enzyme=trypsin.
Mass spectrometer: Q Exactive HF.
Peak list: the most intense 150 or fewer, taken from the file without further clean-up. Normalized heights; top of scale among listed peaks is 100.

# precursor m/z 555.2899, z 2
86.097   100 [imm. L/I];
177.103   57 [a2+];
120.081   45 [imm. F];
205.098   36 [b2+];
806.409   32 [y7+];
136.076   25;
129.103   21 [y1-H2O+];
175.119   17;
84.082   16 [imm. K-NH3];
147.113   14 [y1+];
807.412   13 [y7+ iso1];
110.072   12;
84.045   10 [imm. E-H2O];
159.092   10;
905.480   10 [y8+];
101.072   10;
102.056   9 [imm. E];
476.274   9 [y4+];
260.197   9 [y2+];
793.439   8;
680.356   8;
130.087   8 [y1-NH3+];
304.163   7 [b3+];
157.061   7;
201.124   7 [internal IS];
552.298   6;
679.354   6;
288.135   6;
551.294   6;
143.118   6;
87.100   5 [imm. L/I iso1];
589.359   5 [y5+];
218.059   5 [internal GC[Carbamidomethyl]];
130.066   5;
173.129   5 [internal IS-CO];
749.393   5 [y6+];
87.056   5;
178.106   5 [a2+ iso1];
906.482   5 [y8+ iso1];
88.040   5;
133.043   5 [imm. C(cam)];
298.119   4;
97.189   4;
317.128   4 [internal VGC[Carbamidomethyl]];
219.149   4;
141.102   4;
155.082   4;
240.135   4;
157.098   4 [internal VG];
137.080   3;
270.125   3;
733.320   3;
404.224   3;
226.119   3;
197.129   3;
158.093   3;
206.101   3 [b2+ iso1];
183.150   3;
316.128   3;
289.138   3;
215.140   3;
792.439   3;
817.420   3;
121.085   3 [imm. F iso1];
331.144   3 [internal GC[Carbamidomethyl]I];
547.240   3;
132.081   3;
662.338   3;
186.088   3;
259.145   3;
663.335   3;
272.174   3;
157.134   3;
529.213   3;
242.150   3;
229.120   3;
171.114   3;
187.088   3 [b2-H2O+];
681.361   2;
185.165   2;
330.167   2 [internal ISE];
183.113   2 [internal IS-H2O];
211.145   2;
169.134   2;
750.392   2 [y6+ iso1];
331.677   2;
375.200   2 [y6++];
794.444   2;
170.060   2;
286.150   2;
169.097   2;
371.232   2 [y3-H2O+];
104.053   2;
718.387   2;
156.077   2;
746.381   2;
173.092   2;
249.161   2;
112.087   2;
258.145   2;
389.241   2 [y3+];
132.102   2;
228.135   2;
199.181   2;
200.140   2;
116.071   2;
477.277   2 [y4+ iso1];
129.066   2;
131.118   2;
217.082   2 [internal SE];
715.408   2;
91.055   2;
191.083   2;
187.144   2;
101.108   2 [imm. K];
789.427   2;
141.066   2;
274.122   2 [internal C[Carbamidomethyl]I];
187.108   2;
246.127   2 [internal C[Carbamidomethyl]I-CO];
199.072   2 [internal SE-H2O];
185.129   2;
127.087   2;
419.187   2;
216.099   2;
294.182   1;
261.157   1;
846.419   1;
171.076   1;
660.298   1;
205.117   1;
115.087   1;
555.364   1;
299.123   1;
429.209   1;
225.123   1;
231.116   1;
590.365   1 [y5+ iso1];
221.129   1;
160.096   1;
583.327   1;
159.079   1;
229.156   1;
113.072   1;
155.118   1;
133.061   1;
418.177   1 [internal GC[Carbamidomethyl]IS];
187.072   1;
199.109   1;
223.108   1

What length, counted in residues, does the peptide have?
Residue count: 10.

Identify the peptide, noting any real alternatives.
GFVGC[Carbamidomethyl]ISELK
Confidence: 0.99

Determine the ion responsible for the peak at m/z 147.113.
The signal at m/z 147.113 corresponds to y1+, namely the last residue (K), charge 1+.